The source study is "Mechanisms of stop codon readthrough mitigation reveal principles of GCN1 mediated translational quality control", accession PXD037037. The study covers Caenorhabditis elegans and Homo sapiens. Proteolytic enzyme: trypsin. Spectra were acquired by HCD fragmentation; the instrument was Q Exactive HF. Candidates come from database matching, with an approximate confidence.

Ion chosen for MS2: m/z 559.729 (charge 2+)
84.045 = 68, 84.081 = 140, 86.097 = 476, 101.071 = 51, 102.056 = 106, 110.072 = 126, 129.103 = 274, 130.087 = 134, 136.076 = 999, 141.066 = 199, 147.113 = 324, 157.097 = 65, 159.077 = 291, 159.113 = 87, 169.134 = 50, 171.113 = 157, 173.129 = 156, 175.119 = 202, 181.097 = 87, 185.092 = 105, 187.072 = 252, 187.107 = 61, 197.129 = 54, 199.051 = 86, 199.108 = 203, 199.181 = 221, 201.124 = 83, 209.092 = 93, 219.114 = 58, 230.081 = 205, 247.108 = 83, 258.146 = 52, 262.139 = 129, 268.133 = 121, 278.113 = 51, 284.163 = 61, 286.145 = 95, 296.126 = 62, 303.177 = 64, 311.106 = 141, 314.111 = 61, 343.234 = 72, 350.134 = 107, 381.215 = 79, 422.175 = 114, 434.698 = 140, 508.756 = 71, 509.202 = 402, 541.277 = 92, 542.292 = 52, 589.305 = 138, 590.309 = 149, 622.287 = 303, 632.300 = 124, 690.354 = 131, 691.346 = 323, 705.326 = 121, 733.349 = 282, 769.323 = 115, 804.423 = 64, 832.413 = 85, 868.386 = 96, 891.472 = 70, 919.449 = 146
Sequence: GEYM[+15.9949]ISC[+57.0215]DK
Estimated probability: 99%
Close rivals: none
Modifications: oxidation on M4 and carbamidomethylation on C7
Monoisotopic mass: 1117.4420 Da
Share of listed intensity explained: 46%
Protein's organism: Caenorhabditis elegans
Order taken from the database: G1-E2
Fragment ions:
84.045 = 68 (E-H2O immonium), 84.081 = 140 (K-NH3 immonium), 86.097 = 476 (L/I immonium), 101.071 = 51 (?), 102.056 = 106 (E immonium), 110.072 = 126 (?), 129.103 = 274 (y1-H2O), 130.087 = 134 (y1-NH3), 136.076 = 999 (Y immonium), 141.066 = 199 (?), 147.113 = 324 (y1), 157.097 = 65 (?), 159.077 = 291 (a2), 159.113 = 87 (?), 169.134 = 50 (?), 171.113 = 157 (?), 173.129 = 156 (?), 175.119 = 202 (?), 181.097 = 87 (?), 185.092 = 105 (?), 187.072 = 252 (b2), 187.107 = 61 (?), 197.129 = 54 (?), 199.051 = 86 (?), 199.108 = 203 (?), 199.181 = 221 (?), 201.124 = 83 (?), 209.092 = 93 (?), 219.114 = 58 (?), 230.081 = 205 (?), 247.108 = 83 (?), 258.146 = 52 (?), 262.139 = 129 (y2), 268.133 = 121 (?), 278.113 = 51 (?), 284.163 = 61 (?), 286.145 = 95 (?), 296.126 = 62 (?), 303.177 = 64 (?), 311.106 = 141 (?), 314.111 = 61 (?), 343.234 = 72 (?), 350.134 = 107 (b3), 381.215 = 79 (?), 422.175 = 114 (y3), 434.698 = 140 (?), 508.756 = 71 (?), 509.202 = 402 (y4), 541.277 = 92 (?), 542.292 = 52 (?), 589.305 = 138 (?), 590.309 = 149 (?), 622.287 = 303 (y5), 632.300 = 124 (?), 690.354 = 131 (?), 691.346 = 323 (?), 705.326 = 121 (y6-CH4SO), 733.349 = 282 (?), 769.323 = 115 (y6), 804.423 = 64 (?), 832.413 = 85 (?), 868.386 = 96 (y7-CH4SO), 891.472 = 70 (?), 919.449 = 146 (?)